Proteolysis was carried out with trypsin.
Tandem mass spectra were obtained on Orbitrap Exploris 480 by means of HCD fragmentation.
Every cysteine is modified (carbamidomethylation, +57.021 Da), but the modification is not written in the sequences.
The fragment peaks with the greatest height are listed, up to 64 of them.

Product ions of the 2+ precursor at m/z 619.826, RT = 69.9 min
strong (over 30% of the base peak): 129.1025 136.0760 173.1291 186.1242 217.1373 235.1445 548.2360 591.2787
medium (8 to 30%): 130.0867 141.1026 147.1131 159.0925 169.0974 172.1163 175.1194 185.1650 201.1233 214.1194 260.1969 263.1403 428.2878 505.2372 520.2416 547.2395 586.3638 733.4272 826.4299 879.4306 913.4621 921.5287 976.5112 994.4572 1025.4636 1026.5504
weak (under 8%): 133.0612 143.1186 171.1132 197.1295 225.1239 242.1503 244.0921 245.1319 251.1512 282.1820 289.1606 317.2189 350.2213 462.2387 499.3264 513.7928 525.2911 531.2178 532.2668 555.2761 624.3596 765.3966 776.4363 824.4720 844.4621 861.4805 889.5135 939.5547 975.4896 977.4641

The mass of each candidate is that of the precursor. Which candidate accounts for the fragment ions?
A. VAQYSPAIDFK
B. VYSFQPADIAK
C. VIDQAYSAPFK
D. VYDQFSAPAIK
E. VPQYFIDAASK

D, sequence VYDQFSAPAIK. Count the b and y ions that match: 3 for A, 3 for B, 1 for C, 9 for D and 2 for E.

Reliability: confident
Fragment assignments:
- 129.1025: y1-H2O
- 130.0867: y1-NH3
- 136.0760: imm. Y
- 147.1131: y1
- 235.1445: a2
- 245.1319: b2-H2O
- 260.1969: y2
- 263.1403: b2
- 282.1820: internal PAI
- 428.2878: y4
- 499.3264: y5
- 586.3638: y6
- 733.4272: y7
- 844.4621: y8-NH3
- 861.4805: y8
- 976.5112: y9